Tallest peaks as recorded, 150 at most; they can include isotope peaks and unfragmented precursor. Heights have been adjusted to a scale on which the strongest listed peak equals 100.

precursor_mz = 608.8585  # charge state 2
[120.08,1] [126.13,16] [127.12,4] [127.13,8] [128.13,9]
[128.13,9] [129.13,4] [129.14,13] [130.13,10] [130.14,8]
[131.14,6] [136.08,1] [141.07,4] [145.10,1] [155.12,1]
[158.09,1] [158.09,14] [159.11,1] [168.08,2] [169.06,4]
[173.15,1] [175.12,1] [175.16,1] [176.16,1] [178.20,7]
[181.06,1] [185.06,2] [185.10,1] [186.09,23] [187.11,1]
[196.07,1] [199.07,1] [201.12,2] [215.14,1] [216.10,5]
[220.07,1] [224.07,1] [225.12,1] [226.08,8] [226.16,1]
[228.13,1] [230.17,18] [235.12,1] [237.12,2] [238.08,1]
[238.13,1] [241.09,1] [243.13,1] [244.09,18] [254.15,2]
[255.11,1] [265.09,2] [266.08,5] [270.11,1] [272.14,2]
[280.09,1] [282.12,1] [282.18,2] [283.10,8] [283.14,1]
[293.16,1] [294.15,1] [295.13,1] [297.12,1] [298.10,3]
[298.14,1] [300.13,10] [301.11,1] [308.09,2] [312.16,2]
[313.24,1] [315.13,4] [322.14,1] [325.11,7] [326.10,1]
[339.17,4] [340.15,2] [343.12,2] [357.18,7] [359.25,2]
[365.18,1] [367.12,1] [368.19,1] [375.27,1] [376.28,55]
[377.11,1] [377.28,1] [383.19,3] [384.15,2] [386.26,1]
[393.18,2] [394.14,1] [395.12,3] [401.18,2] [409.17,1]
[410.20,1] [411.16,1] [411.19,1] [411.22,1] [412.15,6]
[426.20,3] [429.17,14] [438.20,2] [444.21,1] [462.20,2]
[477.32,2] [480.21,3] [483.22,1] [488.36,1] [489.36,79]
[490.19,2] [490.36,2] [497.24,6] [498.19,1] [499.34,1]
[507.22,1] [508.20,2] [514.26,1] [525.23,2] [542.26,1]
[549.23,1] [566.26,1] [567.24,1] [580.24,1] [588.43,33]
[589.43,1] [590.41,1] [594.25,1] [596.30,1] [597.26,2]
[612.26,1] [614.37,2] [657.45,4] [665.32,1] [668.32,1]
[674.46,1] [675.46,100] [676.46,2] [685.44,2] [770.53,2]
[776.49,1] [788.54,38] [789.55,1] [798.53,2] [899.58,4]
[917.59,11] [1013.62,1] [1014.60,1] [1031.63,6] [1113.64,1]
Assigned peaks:
376.28	y1
489.36	y2
588.43	y3
675.46	y4
788.54	y5
917.59	y6
1031.63	y7
186.09	b2
300.13	b3
429.17	b4
542.26	b5
359.25	y1-NH3
657.45	y4-H2O
770.53	y5-H2O
386.26	y5-NH3 2+
899.58	y6-H2O
1013.62	y7-H2O
1014.60	y7-NH3
168.08	b2-H2O
169.06	b2-NH3
282.12	b3-H2O
283.10	b3-NH3
411.16	b4-H2O
412.15	b4-NH3
525.23	b5-NH3
612.26	b6-NH3
158.09	a2
272.14	a3
401.18	a4
514.26	a5
159.11	internal SV-CO
187.11	internal SV
201.12	internal LS
215.14	internal EL-CO
216.10	internal NE-CO
225.12	internal EL-H2O
226.08	internal NE-H2O
243.13	internal EL
244.09	internal NE
297.12	internal ANE-H2O
315.13	internal ANE
339.17	internal NEL-H2O
357.18	internal NEL
444.21	internal NELS
230.17	intact tag
126.13	tag reporter
127.12	tag reporter
127.13	tag reporter
128.13	tag reporter
128.13	tag reporter
129.13	tag reporter
129.14	tag reporter
130.13	tag reporter
130.14	tag reporter
131.14	tag reporter
377.28	y1 M+1
490.36	y2 M+1
589.43	y3 M+1
676.46	y4 M+1
789.55	y5 M+1
Suggested sequence: NANELSVLK(+229.16)
Chance of being right: 0.99
Not ruled out: none found
Modified residues: a TMT 6/10/11-plex tag on K9; Monoisotopic mass: 1215.7026 Da; Taxon: Mus musculus

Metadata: Species of origin: Mus musculus. Experimental condition: run type: fraction series; material: liver; genotype: Hlcs floxed; time: 24 h fasted; tmt mix: eGFP-injected control and iCre-injected Hlcs liver knockout; fraction: 18. Proteins were cut into peptides with trypsin. Measured on Orbitrap Fusion Lumos (HCD).